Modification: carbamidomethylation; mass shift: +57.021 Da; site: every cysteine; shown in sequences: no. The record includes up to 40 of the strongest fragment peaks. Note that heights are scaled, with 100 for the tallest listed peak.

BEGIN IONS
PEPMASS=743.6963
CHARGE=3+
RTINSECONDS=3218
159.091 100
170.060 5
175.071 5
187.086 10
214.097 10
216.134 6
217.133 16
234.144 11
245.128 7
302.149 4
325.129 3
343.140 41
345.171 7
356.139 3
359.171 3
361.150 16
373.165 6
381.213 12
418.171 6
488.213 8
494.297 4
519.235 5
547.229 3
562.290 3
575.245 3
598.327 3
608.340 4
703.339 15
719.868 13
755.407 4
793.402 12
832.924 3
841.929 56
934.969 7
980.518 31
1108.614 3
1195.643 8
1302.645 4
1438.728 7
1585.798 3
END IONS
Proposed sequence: SSWWPFGGESKPQFNIFSK
Estimated confidence: confident
Formula: C107H145N25O28
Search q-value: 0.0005
Precursor neutral mass: 2228.067 Da
Order not shown by the fragments: G7-E9, P12-Q13, S18-K19
Fragment annotation: 159.091 -> imm. W | 175.071 -> b2 | 216.134 -> y2-H2O | 217.133 -> int. PF-CO | 234.144 -> y2 | 245.128 -> int. PF | 302.149 -> int. PFG | 343.140 -> b3-H2O | 345.171 -> int. WW-CO | 359.171 -> int. PFGG | 361.150 -> b3 | 373.165 -> int. WW | 381.213 -> y3 | 488.213 -> int. PFGGE | 494.297 -> y4 | 519.235 -> a4 | 547.229 -> b4 | 575.245 -> int. PFGGES | 598.327 -> y10++ | 608.340 -> y5 | 719.868 -> y13++ | 755.407 -> y6 | 793.402 -> y14++ | 832.924 -> y15-H2O++ | 841.929 -> y15++ | 934.969 -> y16++ | 980.518 -> y8 | 1108.614 -> y9 | 1195.643 -> y10 | 1438.728 -> y13 | 1585.798 -> y14

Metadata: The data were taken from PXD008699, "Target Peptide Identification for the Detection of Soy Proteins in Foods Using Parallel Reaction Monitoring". Material from Glycine max was analysed. The study sought target peptides for detecting soy protein in foods such as a cookie matrix using parallel reaction monitoring. Soy ingredients were extracted and digested and analysed by data-dependent discovery LC-MS/MS to find candidate peptides. The sample: material: seed (soy ingredient); extract: Tris-HCl urea DTT PVPP buffer, tryptic digest. Digestion of the proteins employed trypsin. MS/MS on Q Exactive, fragmentation by HCD.